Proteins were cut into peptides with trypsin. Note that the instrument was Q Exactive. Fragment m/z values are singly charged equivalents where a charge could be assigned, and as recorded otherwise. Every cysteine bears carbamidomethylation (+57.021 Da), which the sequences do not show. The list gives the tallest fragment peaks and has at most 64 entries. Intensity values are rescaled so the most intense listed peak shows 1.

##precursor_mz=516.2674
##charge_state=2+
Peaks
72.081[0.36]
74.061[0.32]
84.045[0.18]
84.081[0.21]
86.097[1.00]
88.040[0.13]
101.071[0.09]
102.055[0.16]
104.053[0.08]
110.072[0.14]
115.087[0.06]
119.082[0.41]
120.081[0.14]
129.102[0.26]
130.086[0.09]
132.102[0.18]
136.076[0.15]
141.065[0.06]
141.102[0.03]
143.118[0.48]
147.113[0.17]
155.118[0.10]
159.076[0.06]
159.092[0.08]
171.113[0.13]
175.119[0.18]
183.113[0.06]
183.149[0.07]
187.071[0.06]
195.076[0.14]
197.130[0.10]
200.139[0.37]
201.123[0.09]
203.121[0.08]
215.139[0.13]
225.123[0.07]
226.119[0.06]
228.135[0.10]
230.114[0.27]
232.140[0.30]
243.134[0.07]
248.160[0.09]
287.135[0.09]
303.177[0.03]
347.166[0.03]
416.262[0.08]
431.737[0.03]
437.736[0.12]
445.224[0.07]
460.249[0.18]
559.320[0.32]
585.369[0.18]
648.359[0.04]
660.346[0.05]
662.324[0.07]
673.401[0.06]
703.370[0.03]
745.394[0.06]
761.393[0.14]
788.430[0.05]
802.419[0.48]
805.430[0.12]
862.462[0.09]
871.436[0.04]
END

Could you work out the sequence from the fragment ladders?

The precursor's neutral mass is 1030.520 Da, given m/z 516.2674 and charge 2+.

Beginning at water plus a proton (19.018), read the y ions from the C-terminus:
y1 175.119: +156.101 = R
y2 232.140: +57.021 = G
y3 347.166: +115.026 = D
y4 460.249: +113.083 = L/I
y5 559.320: +99.071 = V
y6 745.394: +186.074 = W
y7 802.419: +57.025 = G
What remains between the final y ion and the whole peptide (MH+)? 229.11 = a gap consistent with Q + T

Reading the b ions from the N-terminus, with a proton (1.007) as the start:
b2 230.114: +229.107 = a gap consistent with Q + T
b3 287.135: +57.021 = G

Reading, N- to C-terminus: <229.107>GWVLDGR (unresolved stretches are given as masses). L stands for leucine or isoleucine, which have the same mass.

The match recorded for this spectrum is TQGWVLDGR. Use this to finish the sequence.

Gap 229.107 -> TQ (229.106)
The peptide's calculated mass is 1030.520 Da.

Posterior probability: 99%
Fragment annotation: [(175.119, "y1"), (232.140, "y2"), (347.166, "y3"), (460.249, "y4"), (559.320, "y5"), (745.394, "y6"), (802.419, "y7"), (230.114, "b2"), (287.135, "b3"), (74.061, "a1"), (72.081, "immonium V"), (84.045, "immonium Q-NH3"), (86.097, "immonium L/I"), (88.040, "immonium D"), (101.071, "immonium Q"), (159.092, "immonium W")]